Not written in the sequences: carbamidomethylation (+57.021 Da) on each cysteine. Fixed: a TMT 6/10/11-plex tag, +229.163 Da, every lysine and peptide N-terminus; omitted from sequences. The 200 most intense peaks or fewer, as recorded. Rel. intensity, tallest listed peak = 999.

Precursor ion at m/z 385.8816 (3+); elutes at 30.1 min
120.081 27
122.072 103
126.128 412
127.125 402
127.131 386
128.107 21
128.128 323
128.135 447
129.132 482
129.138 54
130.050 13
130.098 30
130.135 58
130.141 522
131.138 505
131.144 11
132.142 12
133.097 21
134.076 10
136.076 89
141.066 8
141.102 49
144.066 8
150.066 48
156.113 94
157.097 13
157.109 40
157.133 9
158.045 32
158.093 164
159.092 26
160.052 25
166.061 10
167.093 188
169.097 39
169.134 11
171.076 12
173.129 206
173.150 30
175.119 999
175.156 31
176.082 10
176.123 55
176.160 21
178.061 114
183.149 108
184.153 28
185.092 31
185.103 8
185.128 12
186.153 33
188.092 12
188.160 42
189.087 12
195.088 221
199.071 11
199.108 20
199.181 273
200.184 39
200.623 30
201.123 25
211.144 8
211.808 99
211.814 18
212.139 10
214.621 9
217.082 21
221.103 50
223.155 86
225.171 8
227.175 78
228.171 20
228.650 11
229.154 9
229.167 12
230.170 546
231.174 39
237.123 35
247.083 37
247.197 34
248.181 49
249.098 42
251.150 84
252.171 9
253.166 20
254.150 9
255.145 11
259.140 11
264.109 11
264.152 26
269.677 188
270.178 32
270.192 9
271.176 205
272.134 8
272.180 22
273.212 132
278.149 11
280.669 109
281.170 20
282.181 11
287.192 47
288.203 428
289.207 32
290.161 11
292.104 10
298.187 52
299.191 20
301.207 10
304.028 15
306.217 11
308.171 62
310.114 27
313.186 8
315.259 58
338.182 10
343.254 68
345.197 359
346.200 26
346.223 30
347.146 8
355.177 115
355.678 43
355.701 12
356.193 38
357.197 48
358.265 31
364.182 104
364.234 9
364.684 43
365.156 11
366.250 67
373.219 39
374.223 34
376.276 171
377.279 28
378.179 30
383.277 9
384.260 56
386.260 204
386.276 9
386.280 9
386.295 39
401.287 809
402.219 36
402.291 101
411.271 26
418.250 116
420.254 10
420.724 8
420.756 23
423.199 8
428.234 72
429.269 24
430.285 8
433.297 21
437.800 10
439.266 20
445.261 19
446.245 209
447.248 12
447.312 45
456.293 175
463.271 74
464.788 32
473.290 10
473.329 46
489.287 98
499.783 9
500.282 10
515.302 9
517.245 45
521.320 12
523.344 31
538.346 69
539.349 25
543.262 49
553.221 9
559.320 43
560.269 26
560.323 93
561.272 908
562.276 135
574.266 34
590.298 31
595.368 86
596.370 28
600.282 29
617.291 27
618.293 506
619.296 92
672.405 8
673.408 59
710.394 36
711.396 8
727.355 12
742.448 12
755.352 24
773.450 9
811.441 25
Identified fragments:
- y1+ +R, 175.119
- y2+ +I, 288.203
- y3+ +L, 401.287
- y4+ +H, 538.346
- y4++, 269.677
- y5+ +G, 595.368
- y5++, 298.187
- y6+ +D, 710.394
- y6++, 355.701
- y7+ +T, 811.441
- b1+ +D, 345.197
- b2+ +T, 446.245
- b3+ +D, 561.272
- b4+ +G, 618.293
- b5+ +H, 755.352
- b5++, 378.179
- y1-H2O+, 157.109
- y1-NH3+, 158.093
- y2-H2O+, 270.192
- y2-NH3+, 271.176
- y3-H2O+, 383.277
- y3-NH3+, 384.260
- y4-NH3+, 521.320
- b2-H2O+, 428.234
- b3-H2O+, 543.262
- b4-H2O+, 600.282
- a2+, 418.250
- a4+, 590.298
- a5+, 727.355
- GH-CO internal, 167.093
- TD-CO internal, 189.087
- GH internal, 195.088
- TD-H2O internal, 199.071
- LI-CO internal, 199.181
- TD internal, 217.082
- HL-CO internal, 223.155
- LI internal, 227.175
- HL internal, 251.150
- GHL internal, 308.171
- DGH internal, 310.114
- HLI internal, 364.234
- DGHL internal, 423.199
- intact tag, 230.170
- tag reporter, 126.128
- tag reporter, 127.125
- tag reporter, 127.131
- tag reporter, 128.128
- tag reporter, 128.135
- tag reporter, 129.132
- tag reporter, 129.138
- tag reporter, 130.135
- tag reporter, 130.141
- tag reporter, 131.138
- tag reporter, 131.144
- tag reporter isotope, 132.142
- y1+ isotope, 176.123
- LI-CO internal isotope, 200.184
- intact tag isotope, 231.174
- y4++ isotope, 270.178
- y2-NH3+ isotope, 272.180
- y2+ isotope, 289.207
- b1+ isotope, 346.200
- y3+ isotope, 402.291
- b2+ isotope, 447.248
- y4+ isotope, 539.349
- b3+ isotope, 562.276
- y5+ isotope, 596.370
- b4+ isotope, 619.296
- y6+ isotope, 711.396
Candidate peptides:
1. DTDGHLIR: 0.99
Modified residues: only the fixed ones; Formula: C46[13C]4H83N14[15N]O16; Calculated mass: 1154.6247 Da; Precursor mass error: -1.5 ppm; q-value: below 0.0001

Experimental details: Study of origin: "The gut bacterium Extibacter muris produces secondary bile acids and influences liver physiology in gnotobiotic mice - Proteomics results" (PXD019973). The sample was obtained from Mus musculus. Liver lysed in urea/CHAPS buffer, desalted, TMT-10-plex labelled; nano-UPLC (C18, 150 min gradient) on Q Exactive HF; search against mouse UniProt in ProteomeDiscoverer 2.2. Experimental condition: material: liver. The proteins underwent trypsin digestion. MS/MS acquired on Q Exactive HF.